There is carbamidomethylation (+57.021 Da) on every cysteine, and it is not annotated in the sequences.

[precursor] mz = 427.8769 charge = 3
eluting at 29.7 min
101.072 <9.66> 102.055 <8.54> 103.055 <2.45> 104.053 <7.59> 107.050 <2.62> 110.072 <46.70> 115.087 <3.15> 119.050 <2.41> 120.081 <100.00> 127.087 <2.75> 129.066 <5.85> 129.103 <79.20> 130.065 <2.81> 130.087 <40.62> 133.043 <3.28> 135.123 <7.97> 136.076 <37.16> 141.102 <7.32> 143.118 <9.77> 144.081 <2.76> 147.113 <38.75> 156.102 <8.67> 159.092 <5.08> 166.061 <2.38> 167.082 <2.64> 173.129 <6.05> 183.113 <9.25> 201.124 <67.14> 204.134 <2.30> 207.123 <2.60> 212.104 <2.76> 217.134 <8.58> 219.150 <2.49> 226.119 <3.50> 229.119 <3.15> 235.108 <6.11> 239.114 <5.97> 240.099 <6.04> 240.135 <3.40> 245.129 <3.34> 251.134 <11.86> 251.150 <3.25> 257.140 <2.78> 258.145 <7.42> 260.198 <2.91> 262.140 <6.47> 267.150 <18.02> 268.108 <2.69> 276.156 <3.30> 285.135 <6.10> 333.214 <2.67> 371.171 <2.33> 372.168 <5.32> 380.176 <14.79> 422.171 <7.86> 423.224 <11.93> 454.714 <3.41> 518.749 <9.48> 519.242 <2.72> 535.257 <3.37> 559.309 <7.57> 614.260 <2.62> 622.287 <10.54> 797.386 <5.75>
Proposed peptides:
1. DLQQMKDFEK | probable, 95%
Modifications: none
Chemical formula: C55H88N14O19S
Theoretical neutral mass: 1280.6071 Da
Mass error: +1.4 ppm
Share of listed intensity explained: 53%
Bond coverage: 5 of 9
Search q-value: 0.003
Protein: Neuroblastoma amplified sequence (Nbas, E9Q411)
Location: 904-913
Species: Mus musculus
Order not shown by the fragments: D1-L2, M5-D7
Ion assignments: 101.072 immonium Q, 102.055 immonium E, 104.053 immonium M, 120.081 immonium F, 129.103 y1-H2O, 130.087 y1-NH3, 147.113 y1, 201.124 a2, 229.119 b2, 258.145 y2-H2O, 276.156 y2, 423.224 y3, 454.714 y7-NH3 2+, 797.386 y6

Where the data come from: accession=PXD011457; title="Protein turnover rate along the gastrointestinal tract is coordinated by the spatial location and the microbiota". Derived from Mus musculus. Sample conditions: fraction: SAX fraction pH 3. The enzyme used for digestion was trypsin. The spectra were recorded with HCD fragmentation.